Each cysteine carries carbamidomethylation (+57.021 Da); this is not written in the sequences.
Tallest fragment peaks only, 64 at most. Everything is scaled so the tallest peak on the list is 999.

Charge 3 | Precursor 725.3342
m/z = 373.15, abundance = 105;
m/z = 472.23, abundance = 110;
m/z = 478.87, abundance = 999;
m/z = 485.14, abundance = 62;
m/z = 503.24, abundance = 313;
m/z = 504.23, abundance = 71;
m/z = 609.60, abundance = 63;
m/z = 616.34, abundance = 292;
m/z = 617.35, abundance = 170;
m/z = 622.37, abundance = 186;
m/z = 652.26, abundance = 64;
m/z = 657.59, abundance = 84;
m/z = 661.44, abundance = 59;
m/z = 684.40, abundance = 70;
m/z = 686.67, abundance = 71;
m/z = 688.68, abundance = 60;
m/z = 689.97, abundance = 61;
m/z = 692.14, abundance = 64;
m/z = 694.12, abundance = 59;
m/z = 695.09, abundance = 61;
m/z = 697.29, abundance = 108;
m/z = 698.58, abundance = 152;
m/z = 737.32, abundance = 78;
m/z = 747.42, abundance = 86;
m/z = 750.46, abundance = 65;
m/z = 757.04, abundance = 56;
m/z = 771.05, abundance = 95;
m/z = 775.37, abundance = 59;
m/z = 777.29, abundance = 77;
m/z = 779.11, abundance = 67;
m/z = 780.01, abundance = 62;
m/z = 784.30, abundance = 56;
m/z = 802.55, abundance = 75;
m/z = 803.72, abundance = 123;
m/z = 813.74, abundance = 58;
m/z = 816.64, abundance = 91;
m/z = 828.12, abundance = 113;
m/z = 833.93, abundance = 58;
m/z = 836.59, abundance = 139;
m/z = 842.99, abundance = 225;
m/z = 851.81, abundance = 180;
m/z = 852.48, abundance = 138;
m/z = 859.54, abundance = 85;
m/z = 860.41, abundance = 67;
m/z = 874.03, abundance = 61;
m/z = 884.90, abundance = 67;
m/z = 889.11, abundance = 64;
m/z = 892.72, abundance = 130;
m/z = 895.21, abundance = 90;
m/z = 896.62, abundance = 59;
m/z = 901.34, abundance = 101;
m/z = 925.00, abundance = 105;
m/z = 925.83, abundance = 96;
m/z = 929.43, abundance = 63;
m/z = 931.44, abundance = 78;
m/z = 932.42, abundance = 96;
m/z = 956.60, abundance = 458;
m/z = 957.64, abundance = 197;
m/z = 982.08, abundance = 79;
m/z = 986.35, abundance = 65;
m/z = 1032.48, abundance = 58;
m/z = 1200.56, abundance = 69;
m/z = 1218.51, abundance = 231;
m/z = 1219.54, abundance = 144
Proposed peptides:
  GEWVDESQTGEPGWLGGELK 99%
Mods: none; Calculated mass: 2172.9964 Da; Cleavages seen: 9 of 19; Neutral mass: 2172.981 Da
Peaks accounted for: y_9^2 478.87, y_9 956.60, y_5 503.24, y_6 616.34, b_11 1218.51, y_16-H2O^2 842.99, y_9 M+1 957.64, y_12^2 622.37, y_16^2 851.81, b_11 M+1 1219.54, b_15^2 836.59, b_4 472.23, b_3 373.15, y_17^2 901.34, b_14-H2O^2 771.05, y_8 859.54, b_8 931.44, y_7 802.55, y_5 M+1 504.23, b_11-H2O 1200.56, a_7 775.37, b_9 1032.48

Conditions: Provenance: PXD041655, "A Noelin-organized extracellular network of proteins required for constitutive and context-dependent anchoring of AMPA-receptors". The study's record names Mus musculus and Rattus norvegicus. The sample: method: Orbitrap Elite, nanoLC-MS/MS, CID top-10, positive; genotype: wild type; treatment: affinity purification with anti-GluA1-4 antibody mix. Protease for the digest: trypsin. Fragmentation type: CID. Fragment m/z values are accurate only to about 0.5.